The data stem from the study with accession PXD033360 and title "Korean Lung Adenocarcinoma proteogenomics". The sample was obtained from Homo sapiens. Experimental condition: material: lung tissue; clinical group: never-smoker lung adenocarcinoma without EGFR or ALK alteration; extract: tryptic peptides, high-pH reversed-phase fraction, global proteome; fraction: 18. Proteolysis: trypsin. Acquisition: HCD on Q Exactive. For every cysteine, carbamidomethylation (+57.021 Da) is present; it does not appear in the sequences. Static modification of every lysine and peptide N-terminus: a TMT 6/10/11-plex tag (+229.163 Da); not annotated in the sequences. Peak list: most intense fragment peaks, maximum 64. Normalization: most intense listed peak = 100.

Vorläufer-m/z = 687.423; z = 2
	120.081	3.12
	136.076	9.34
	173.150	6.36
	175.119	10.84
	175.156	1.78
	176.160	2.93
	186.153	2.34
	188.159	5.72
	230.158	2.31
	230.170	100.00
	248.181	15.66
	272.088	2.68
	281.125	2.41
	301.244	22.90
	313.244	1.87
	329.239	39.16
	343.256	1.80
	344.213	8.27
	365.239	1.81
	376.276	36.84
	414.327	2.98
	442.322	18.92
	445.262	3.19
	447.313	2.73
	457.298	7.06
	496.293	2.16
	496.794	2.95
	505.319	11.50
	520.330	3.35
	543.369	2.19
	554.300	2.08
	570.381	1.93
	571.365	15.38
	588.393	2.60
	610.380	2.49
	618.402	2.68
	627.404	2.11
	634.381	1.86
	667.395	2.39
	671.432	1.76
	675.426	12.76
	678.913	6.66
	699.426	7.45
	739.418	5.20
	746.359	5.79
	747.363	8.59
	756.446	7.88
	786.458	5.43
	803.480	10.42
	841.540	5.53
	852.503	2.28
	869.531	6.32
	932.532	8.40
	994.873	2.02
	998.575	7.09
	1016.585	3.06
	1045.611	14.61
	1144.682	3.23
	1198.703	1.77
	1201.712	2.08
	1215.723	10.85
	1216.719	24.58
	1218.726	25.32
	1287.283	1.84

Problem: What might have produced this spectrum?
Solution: VLEQGLEK
Confidence: secure

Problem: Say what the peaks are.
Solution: tag ion (230.170) | a1+ (301.244) | b1+ (329.239) | y1+ (376.276) | a2+ (414.327) | b2+ (442.322) | y2+ (505.319) | a3+ (543.369) | b3+ (571.365) | y3+ (618.402) | a4+ (671.432) | y4+ (675.426) | p-NH3++ (678.913) | b4+ (699.426) | b5-NH3+ (739.418) | b5+ (756.446) | y5-NH3+ (786.458) | y5+ (803.480) | a6+ (841.540) | b6-NH3+ (852.503) | b6+ (869.531) | y6+ (932.532) | b7+ (998.575) | y7+ (1045.611)

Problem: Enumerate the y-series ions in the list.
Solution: y1, y2, y3, y4, y5, y6 and y7.

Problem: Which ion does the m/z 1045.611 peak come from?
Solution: What appears at m/z 1045.611 is y7+, namely the last 7 residues (LEQGLEK), charge 1+.

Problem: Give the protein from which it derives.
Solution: Olfactomedin-like protein 1 (OLFML1, Q6UWY5), residues 41 to 48.

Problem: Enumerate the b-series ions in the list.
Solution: b1, b2, b3, b4, b5, b6 and b7.